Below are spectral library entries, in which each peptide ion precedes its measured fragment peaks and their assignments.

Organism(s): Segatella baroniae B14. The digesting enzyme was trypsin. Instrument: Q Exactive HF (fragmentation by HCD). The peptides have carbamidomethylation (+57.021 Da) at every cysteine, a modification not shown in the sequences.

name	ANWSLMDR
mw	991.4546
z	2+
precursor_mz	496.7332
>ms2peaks
x=70.066 y=0.508
x=72.081 y=0.330
x=74.060 y=0.089
x=86.097 y=0.112 imm. L/I
x=130.065 y=0.263
x=132.081 y=0.063
x=141.065 y=0.248
x=158.092 y=0.118 a2
x=159.091 y=0.950 imm. W
x=161.092 y=0.070
x=169.060 y=0.278 b2-NH3
x=169.133 y=0.191
x=170.060 y=0.059
x=175.119 y=0.426 y1
x=186.087 y=0.332 b2
x=187.070 y=0.062
x=187.144 y=0.066
x=197.128 y=0.085
x=201.123 y=0.074 internal SL
x=284.102 y=0.066
x=286.139 y=0.092
x=288.118 y=0.067
x=289.187 y=0.077
x=290.145 y=0.107 y2
x=313.114 y=0.073
x=355.137 y=0.061 b3-NH3
x=375.150 y=0.101
x=395.681 y=0.069 y6-NH3++
x=404.156 y=0.068 y3-NH3
x=421.185 y=0.344 y3
x=456.207 y=0.084
x=474.218 y=0.120
x=505.260 y=0.139
x=534.269 y=0.618 y4
x=555.275 y=0.066
x=573.289 y=0.111
x=618.345 y=0.062
x=621.301 y=1.000 y5
x=719.392 y=0.220
x=807.380 y=0.502 y6
Assignment confidence: almost certain

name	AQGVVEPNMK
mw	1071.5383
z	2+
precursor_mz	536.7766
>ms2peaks
x=84.045 y=0.065 imm. E-H2O
x=84.081 y=0.184 imm. K-NH3
x=86.097 y=0.399
x=89.071 y=0.407
x=129.102 y=0.353 y1-H2O
x=130.086 y=0.071 y1-NH3
x=136.076 y=0.090
x=147.113 y=0.131 y1
x=155.081 y=0.064
x=166.049 y=0.116
x=167.055 y=0.122
x=175.119 y=0.116
x=183.076 y=0.396 b2-NH3
x=185.165 y=0.108
x=187.144 y=0.087
x=200.103 y=0.556 b2
x=200.138 y=0.149
x=212.103 y=0.137 internal PN
x=240.134 y=0.069
x=257.124 y=0.291 b3
x=278.153 y=0.089 y2
x=281.051 y=0.070
x=299.062 y=0.514
x=310.177 y=0.095
x=311.171 y=0.095
x=328.199 y=0.096
x=343.142 y=0.078 internal PNM
x=415.037 y=0.152
x=472.224 y=0.081 y4-NH3
x=489.249 y=1.000 y4
x=492.251 y=0.088 y9-H2O++
x=505.293 y=0.081
x=571.324 y=0.158
x=600.280 y=0.151 y5-H2O
x=618.293 y=0.166 y5
x=717.361 y=0.363 y6
x=729.414 y=0.104
x=816.428 y=0.089 y7
x=845.415 y=0.122
x=873.450 y=0.646 y8
Assignment confidence: almost certain

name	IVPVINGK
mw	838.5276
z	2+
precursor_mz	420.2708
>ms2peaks
x=69.071 y=0.028
x=70.066 y=0.436 imm. P
x=72.081 y=0.250 imm. V
x=84.081 y=0.080 imm. K-NH3
x=86.097 y=0.960 imm. L/I
x=120.081 y=0.124
x=129.102 y=0.087 y1-H2O
x=130.086 y=0.027 y1-NH3
x=136.076 y=0.194
x=147.113 y=0.064 y1
x=169.133 y=0.365 internal VP-CO
x=175.119 y=0.029
x=185.165 y=0.960 a2
x=186.124 y=0.019 y2-H2O
x=197.128 y=0.286 internal VP
x=204.134 y=0.090 y2
x=213.160 y=0.238 b2
x=235.143 y=0.046
x=283.140 y=0.030
x=296.677 y=0.024
x=301.150 y=0.070 y3-NH3
x=305.682 y=0.025 y6-NH3++
x=310.212 y=0.068 b3
x=313.187 y=0.030
x=314.194 y=1.000 y6++
x=318.177 y=0.283 y3
x=413.251 y=0.026 y4-H2O
x=414.235 y=0.070 y4-NH3
x=424.257 y=0.069 internal PVIN
x=431.261 y=0.489 y4
x=481.277 y=0.024 internal PVING
x=499.288 y=0.043
x=530.330 y=0.231 y5
x=546.285 y=0.028
x=561.314 y=0.020
x=575.348 y=0.022
x=576.355 y=0.040
x=609.371 y=0.028
x=610.357 y=0.057 y6-NH3
x=627.382 y=0.478 y6
Assignment confidence: almost certain

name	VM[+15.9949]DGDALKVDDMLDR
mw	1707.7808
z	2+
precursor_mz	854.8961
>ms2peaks
x=129.102 y=0.096
x=136.076 y=0.109
x=147.112 y=0.060
x=166.086 y=0.297
x=175.119 y=0.292 y1
x=230.083 y=0.057
x=247.110 y=0.089 b2
x=313.187 y=0.063
x=362.136 y=0.052 b3
x=435.118 y=0.062 internal M[+15.9949]DGD
x=470.181 y=0.057
x=534.269 y=0.301 y4
x=541.218 y=0.061
x=588.300 y=0.052 y10++
x=605.221 y=0.057 b6
x=649.296 y=0.256 y5
x=654.307 y=0.081 b7-CH4SO
x=674.331 y=0.253 y12++
x=731.846 y=0.139 y13++
x=764.324 y=0.306 y6
x=773.363 y=0.169 y14-CH4SO++
x=773.851 y=0.105
x=790.795 y=0.067
x=791.411 y=0.171
x=805.364 y=0.155 y14++
x=813.889 y=0.075
x=822.898 y=1.000 precursor-CH4SO++
x=837.408 y=0.062
x=845.864 y=0.084
x=846.369 y=0.116
x=863.391 y=0.534 y7
x=991.486 y=0.480 y8
x=993.459 y=0.057
x=1104.573 y=0.235 y9
x=1175.603 y=0.197 y10
x=1212.462 y=0.060
x=1283.495 y=0.075
x=1290.620 y=0.055 y11
x=1347.656 y=0.104 y12
x=1462.685 y=0.214 y13
Assignment confidence: almost certain

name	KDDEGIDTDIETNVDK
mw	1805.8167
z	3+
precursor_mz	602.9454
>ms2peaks
x=129.103 y=0.184 y1-H2O
x=130.087 y=0.087 y1-NH3
x=147.113 y=0.149 y1
x=189.087 y=0.075 internal DT-CO
x=199.071 y=0.174 internal DT-H2O
x=201.124 y=0.147
x=216.098 y=0.122 internal TN
x=217.082 y=0.135 internal DT
x=244.129 y=0.125 b2
x=246.181 y=0.146
x=262.140 y=0.289 y2
x=314.098 y=0.138 internal DTD-H2O
x=326.172 y=0.091
x=327.130 y=0.101 internal ETN-H2O
x=332.109 y=0.075 internal DTD
x=345.140 y=0.096 internal ETN
x=357.212 y=0.081
x=358.143 y=0.276
x=359.156 y=0.112 b3
x=361.208 y=0.144 y3
x=429.219 y=0.107
x=457.212 y=0.195
x=472.277 y=0.181
x=475.253 y=0.169 y4
x=488.198 y=0.091 b4
x=527.209 y=0.098 b5-H2O
x=545.221 y=0.288 b5
x=576.299 y=0.665 y5
x=585.309 y=0.199
x=630.309 y=0.152 a6
x=640.295 y=0.115 b6-H2O
x=658.305 y=0.502 b6
x=687.331 y=0.293 y6-H2O
x=705.342 y=1.000 y6
x=773.331 y=0.463 b7
x=818.426 y=0.370 y7
x=856.370 y=0.071 b8-H2O
x=933.453 y=0.209 y8
x=971.397 y=0.190 b9-H2O
x=989.406 y=0.733 b9
Assignment confidence: almost certain

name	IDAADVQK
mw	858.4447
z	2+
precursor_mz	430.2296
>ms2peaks
x=69.071 y=0.063
x=72.081 y=0.030 imm. V
x=84.045 y=0.014 imm. Q-NH3
x=84.081 y=0.018 imm. K-NH3
x=86.097 y=1.000 imm. L/I
x=101.071 y=0.019 imm. Q
x=129.102 y=0.030 y1-H2O
x=130.086 y=0.016 y1-NH3
x=147.113 y=0.032 y1
x=157.134 y=0.019
x=183.113 y=0.084
x=187.071 y=0.025 internal DA
x=187.108 y=0.015 internal DV-CO
x=201.123 y=0.146 a2
x=215.103 y=0.012 internal DV
x=228.134 y=0.027 internal VQ
x=229.118 y=0.175 b2
x=239.150 y=0.014
x=240.134 y=0.019
x=257.161 y=0.056 y2-H2O
x=258.109 y=0.063 internal DAA
x=258.145 y=0.083 y2-NH3
x=275.171 y=0.110 y2
x=286.140 y=0.015 internal ADV
x=300.155 y=0.024 b3
x=325.186 y=0.010
x=329.182 y=0.038
x=343.160 y=0.010 internal DVQ
x=357.176 y=0.034 internal AADV
x=360.029 y=0.012
x=373.135 y=0.075 internal DAAD
x=374.241 y=0.074 y3
x=444.208 y=0.017
x=472.200 y=0.036
x=485.233 y=0.011
x=489.268 y=0.052 y4
x=560.304 y=0.061 y5
x=631.341 y=0.161 y6
x=746.368 y=0.157 y7
Assignment confidence: almost certain